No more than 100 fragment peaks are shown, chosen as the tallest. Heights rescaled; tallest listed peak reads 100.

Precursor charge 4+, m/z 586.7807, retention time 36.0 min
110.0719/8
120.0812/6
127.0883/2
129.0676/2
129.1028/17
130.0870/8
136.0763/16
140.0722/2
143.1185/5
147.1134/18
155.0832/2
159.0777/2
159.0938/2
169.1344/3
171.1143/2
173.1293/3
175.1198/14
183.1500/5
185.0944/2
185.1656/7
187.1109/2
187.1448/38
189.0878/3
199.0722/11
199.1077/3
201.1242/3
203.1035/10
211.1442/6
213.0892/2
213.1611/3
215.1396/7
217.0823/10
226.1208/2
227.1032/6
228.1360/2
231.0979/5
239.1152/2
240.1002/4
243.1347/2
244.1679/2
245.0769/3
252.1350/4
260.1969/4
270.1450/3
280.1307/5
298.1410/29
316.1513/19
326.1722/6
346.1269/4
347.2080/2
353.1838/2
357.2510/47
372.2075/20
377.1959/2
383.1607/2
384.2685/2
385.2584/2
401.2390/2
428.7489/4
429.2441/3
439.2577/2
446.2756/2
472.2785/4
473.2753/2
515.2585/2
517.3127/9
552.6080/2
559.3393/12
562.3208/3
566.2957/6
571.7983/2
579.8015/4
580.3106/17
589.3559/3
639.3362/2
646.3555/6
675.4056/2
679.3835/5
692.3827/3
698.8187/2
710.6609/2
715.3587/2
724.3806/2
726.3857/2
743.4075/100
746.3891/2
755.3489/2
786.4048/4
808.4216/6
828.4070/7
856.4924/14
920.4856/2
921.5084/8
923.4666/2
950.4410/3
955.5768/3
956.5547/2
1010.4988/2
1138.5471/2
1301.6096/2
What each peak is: y1 147.1134; y2 260.1969; y5 639.3362; y6 786.4048; y7 923.4666; y8 1010.4988; y9 1138.5471; y10 1301.6096; y11++ 715.3587; y13++ 828.4070; y13+++ 552.6080; y15++ 950.4410; y17+++ 710.6609; b2 215.1396; y1-H2O 129.1028; y1-NH3 130.0870; a2 187.1448; int(TED) 346.1269; Imm-H 110.0719; Imm-F 120.0812; Imm-Y 136.0763
Best candidate: TLTEDEPEKYQSHFSEYIK [secure]
Monoisotopic mass: 2343.0907 Da
Precursor mass error: +1.3 ppm
Bonds covered: 12 of 18
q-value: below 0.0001
Residues whose order the peaks leave open: T1-L2, T3-E4, D5-E6, P7-E8, S15-Y17

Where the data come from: The digesting enzyme was trypsin. Fragment ions were generated by HCD.